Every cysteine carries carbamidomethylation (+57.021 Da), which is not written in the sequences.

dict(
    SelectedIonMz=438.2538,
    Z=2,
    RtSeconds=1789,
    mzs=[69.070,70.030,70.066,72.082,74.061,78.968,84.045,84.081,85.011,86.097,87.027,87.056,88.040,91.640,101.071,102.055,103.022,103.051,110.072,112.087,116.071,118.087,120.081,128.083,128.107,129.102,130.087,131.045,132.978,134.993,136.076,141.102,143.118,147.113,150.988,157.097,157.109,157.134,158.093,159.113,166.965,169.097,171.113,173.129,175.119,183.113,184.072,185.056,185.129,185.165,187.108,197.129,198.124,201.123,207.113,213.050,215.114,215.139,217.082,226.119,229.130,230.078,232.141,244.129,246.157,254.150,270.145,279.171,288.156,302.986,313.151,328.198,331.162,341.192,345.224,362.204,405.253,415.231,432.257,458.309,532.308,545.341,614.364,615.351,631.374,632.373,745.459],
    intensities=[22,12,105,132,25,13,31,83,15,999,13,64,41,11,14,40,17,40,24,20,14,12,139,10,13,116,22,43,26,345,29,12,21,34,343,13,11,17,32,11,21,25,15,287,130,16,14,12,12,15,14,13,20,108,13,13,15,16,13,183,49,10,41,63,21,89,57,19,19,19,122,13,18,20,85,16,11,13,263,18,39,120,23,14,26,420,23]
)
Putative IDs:
1. (carb)-SISISVAR	90%
Calculated mass: 874.4872 Da; Organism: Homo sapiens; Observed mass: 874.493 Da
Fragment ions: 175.119 is y1+, 246.157 is y2+, 345.224 is y3+, 432.257 is y4+, 545.341 is y5+, 632.373 is y6+, 745.459 is y7+, 131.045 is b1+, 244.129 is b2+, 331.162 is b3+, 157.109 is y1-H2O+, 158.093 is y1-NH3+, 229.130 is y2-NH3+, 328.198 is y3-NH3+, 415.231 is y4-NH3+, 614.364 is y6-H2O+, 615.351 is y6-NH3+, 226.119 is b2-H2O+, 313.151 is b3-H2O+, 103.051 is a1+, 143.118 is int(VA-CO), 159.113 is int(SV-CO), 169.097 is int(SV-H2O), 171.113 is int(VA), 173.129 is int(IS-CO), 183.113 is int(IS-H2O), 187.108 is int(SV), 201.123 is int(IS), 270.145 is int(SIS-H2O), 288.156 is int(SIS), 72.082 is imm. V, 86.097 is imm. L/I, 112.087 is imm. R-NH3

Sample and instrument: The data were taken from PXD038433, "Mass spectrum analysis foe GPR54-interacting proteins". The sample was obtained from Mus musculus. The peptides come from proteins digested with trypsin. The fragmentation method was HCD, and the measurements were made on Q Exactive.